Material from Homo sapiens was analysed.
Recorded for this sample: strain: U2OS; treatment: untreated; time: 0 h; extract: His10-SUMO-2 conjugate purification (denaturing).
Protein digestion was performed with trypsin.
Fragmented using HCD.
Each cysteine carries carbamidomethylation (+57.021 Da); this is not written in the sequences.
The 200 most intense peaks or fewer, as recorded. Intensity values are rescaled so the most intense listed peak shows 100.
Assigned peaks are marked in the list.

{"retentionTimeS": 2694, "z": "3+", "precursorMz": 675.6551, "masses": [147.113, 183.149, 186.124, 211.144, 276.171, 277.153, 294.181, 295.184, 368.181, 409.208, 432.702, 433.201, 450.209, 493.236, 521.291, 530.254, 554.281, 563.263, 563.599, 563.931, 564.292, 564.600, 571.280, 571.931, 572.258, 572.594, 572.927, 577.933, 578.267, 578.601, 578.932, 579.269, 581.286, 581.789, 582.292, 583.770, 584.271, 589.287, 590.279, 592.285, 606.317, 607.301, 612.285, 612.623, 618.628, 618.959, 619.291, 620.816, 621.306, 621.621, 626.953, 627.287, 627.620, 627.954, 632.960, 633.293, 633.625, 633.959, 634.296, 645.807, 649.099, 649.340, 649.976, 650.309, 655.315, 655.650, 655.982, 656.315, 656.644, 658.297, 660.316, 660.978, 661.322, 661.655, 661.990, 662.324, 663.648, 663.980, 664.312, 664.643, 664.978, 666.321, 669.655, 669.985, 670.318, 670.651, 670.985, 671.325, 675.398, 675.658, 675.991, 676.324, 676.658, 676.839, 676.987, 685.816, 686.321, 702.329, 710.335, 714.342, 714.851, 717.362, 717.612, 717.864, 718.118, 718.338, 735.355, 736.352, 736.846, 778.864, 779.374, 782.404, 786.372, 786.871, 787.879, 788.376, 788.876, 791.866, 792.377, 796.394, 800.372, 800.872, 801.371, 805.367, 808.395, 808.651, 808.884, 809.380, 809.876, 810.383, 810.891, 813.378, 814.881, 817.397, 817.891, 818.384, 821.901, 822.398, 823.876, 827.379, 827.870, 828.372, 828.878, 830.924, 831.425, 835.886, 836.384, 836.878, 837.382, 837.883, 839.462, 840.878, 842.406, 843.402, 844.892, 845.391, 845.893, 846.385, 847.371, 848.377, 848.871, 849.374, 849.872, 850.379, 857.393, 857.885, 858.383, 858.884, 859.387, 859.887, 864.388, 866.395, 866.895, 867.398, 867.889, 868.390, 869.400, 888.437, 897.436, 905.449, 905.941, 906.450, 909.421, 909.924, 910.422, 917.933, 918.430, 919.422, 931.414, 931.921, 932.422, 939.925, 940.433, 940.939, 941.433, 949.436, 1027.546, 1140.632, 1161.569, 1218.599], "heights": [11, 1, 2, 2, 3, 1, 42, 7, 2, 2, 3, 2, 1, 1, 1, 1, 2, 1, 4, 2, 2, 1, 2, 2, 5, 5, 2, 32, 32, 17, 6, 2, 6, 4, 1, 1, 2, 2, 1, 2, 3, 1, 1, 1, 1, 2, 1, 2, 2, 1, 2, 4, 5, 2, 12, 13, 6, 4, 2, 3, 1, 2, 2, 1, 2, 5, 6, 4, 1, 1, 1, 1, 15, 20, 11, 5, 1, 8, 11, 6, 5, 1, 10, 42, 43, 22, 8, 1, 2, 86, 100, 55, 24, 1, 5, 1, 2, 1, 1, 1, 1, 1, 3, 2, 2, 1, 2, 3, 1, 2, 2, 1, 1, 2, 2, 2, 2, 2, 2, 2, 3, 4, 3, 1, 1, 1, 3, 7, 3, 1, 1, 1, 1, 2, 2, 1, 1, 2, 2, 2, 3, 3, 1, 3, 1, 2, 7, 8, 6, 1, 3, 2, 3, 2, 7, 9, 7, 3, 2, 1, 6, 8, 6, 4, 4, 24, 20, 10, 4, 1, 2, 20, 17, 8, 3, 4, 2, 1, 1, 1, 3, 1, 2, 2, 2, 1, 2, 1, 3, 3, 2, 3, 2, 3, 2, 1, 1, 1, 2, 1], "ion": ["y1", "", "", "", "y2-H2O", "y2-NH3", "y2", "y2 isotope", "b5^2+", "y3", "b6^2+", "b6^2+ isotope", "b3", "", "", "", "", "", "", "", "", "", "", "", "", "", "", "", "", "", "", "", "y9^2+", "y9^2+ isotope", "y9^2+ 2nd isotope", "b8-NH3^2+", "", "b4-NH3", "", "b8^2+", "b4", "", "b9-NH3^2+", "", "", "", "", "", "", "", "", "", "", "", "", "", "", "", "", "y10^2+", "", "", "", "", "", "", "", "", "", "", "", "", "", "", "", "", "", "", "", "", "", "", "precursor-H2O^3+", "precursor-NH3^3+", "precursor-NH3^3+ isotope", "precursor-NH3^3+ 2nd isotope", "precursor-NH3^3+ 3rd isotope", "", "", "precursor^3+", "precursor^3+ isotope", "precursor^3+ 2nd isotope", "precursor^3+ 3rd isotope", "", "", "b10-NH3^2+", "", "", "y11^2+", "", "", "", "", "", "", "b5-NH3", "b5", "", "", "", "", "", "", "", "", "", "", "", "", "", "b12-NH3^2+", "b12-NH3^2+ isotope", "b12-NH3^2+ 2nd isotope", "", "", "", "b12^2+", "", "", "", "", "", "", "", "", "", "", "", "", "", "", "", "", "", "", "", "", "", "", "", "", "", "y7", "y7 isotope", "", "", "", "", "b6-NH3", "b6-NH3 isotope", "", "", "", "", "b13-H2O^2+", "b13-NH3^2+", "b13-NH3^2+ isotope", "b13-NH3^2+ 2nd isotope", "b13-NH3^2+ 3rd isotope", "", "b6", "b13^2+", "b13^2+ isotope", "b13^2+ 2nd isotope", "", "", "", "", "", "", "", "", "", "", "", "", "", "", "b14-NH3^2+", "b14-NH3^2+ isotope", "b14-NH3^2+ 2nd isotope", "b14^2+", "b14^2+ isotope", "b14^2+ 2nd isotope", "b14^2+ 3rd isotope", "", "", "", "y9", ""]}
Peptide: (+43.01)-YSRREEYRGFTQDFK
Match probability: 0.99
Modified residues: carbamylation on the N-terminus | Chemical formula: C89H129N27O28 | Matched intensity: 57% | Taxon: Homo sapiens | Neutral mass: 2023.943 Da | Order taken from the database: Y1-R3, Y7-R8, G9-Q12